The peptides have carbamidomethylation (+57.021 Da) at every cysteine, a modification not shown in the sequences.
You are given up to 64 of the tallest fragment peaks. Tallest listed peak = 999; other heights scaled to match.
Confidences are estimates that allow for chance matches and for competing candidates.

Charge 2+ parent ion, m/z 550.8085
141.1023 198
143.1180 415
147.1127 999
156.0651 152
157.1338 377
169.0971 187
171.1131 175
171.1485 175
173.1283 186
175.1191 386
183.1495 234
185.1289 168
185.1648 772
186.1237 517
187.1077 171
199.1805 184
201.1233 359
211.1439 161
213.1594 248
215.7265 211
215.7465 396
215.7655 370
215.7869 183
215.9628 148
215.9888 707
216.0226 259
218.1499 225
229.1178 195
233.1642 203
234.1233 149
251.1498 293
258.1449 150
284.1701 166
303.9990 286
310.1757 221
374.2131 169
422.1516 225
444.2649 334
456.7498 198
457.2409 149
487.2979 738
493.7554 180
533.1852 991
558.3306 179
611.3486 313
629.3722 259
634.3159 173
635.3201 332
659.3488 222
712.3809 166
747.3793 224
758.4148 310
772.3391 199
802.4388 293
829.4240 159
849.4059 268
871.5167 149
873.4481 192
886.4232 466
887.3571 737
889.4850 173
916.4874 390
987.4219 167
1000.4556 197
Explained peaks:
- a2, 157.1338
- y1, 175.1191
- b2, 185.1289
- y4, 374.2131
- y5, 487.2979
- y6, 558.3306
- y7, 629.3722
- y8, 758.4148
- y10, 916.4874
Suggested sequence: ALSAEAALAGAR (99%)
Theoretical neutral mass: 1099.5986 Da
Error: +3.5 ppm
Share of listed intensity explained: 16%
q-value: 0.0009
From protein: type I protein arginine methyltransferase (PRMT3, A0AAA9TBQ5)
Neutral mass: 1099.602 Da
Residues the ladder does not order: A1-L2, S3-A4, A9-A11

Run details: Taxon: Bos taurus. Sample conditions: material: testes parenchyma. For digestion, trypsin was used. The peptide ions were fragmented by HCD; the mass spectrometer was Q Exactive.